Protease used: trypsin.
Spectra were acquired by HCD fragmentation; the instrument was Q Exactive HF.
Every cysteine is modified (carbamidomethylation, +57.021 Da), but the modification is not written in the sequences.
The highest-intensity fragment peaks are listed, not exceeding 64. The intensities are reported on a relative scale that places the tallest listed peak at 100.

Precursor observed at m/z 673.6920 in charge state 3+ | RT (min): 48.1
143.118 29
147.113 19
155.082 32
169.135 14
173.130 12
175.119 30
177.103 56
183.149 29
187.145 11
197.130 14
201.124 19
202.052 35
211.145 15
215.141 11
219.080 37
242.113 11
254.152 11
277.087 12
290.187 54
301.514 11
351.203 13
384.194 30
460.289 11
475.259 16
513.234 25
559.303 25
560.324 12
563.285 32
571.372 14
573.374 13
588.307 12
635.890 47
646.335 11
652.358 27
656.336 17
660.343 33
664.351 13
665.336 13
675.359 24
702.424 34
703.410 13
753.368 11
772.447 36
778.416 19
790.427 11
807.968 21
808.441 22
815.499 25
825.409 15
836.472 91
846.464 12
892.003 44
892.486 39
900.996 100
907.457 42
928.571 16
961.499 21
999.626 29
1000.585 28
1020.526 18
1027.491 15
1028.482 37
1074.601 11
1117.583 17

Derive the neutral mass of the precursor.
2018.054 Da, where the mass equals 3 times (m/z − 1.00728).

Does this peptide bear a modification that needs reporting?
Yes, it bears oxidation on M2 and methylation on K10.

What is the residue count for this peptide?
19 residues long.

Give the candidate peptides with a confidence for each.
AM[Oxidation]EGAGTDEK[Methyl]ALIEILATR, 85% or none of these, 15%

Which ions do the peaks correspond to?
175.119 (y1 +R) | 460.289 (y4 +LAT) | 573.374 (y5 +I) | 702.424 (y6 +E) | 815.499 (y7 +I) | 928.571 (y8 +L) | 999.626 (y9 +A) | 571.372 (y10++ +K[Methyl]) | 635.890 (y11++ +E) | 772.447 (y14++ +GTD) | 807.968 (y15++ +A) | 836.472 (y16++ +G) | 900.996 (y17++ +E) | 219.080 (b2 +AM[Oxidation]) | 892.486 (y17-NH3++) | 155.082 (b2-CH4SO) | 652.358 (precursor-CH4SO+++)

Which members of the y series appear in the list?
y1, y4, y5, y6, y7, y8, y9, y10, y11, y14, y15, y16 and y17.